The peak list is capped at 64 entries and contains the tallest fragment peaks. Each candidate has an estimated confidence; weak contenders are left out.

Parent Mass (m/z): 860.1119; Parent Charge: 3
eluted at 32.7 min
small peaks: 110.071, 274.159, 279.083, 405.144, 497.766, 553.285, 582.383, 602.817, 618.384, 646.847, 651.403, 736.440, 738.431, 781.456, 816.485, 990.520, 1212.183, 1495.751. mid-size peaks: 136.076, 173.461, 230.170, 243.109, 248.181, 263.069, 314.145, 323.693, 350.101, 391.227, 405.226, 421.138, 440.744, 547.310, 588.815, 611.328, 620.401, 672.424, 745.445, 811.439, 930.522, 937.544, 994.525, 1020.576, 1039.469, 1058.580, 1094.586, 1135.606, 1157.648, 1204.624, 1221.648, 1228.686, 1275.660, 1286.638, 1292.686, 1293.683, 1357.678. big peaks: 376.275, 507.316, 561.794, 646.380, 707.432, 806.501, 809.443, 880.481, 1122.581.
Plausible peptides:
1) [TMT6plex]-GLM[Oxidation]VYANQVASDM[Oxidation]MVSLMK[TMT6plex] (95%)
PTMs: a TMT 6/10/11-plex tag on the N-terminus, oxidation on M3, oxidation on M13 and a TMT 6/10/11-plex tag on K19
Molecular formula: C105[13C]8H190N24[15N]2O33S4
Calculated mass: 2577.3081 Da
Error: +2.3 ppm
Matched intensity: 78%
Cleavages seen: 14 of 18
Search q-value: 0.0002
Residues whose order the peaks leave open: G1-M3, S11-M13
Fragment ions: 136.076: Imm-Y, 230.170: intact tag, 243.109: internal NQ, 263.069: internal DM[Oxidation], 279.083: internal M[Oxidation]M, 314.145: internal ANQ, 350.101: internal SDM[Oxidation], 376.275: y1, 421.138: internal ASDM[Oxidation], 507.316: y2, 547.310: b3, 582.383: b4-CH4SO, 618.384: a4, 620.401: y3, 646.380: b4, 707.432: y4, 745.445: b5-CH4SO, 806.501: y5, 809.443: b5, 816.485: b6-CH4SO, 880.481: b6, 930.522: b7-CH4SO, 937.544: y6, 994.525: b7, 1020.576: y7-CH4SO, 1058.580: b8-CH4SO, 1094.586: a8, 1122.581: b8, 1135.606: y8-CH4SO, 1157.648: b9-CH4SO, 1204.624: b9-NH3, 1221.648: b9, 1228.686: b10-CH4SO, 1275.660: b10-NH3, 1286.638: y9, 1292.686: b10, 1293.683: y10-CH4SO, 1357.678: y10

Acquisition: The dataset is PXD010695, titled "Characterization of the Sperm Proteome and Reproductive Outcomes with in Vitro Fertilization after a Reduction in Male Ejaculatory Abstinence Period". Origin (species): Homo sapiens. Recorded for this sample: material: sperm from semen; clinical group: normal. The proteins underwent trypsin digestion. Recorded with HCD fragmentation (instrument: Orbitrap Fusion).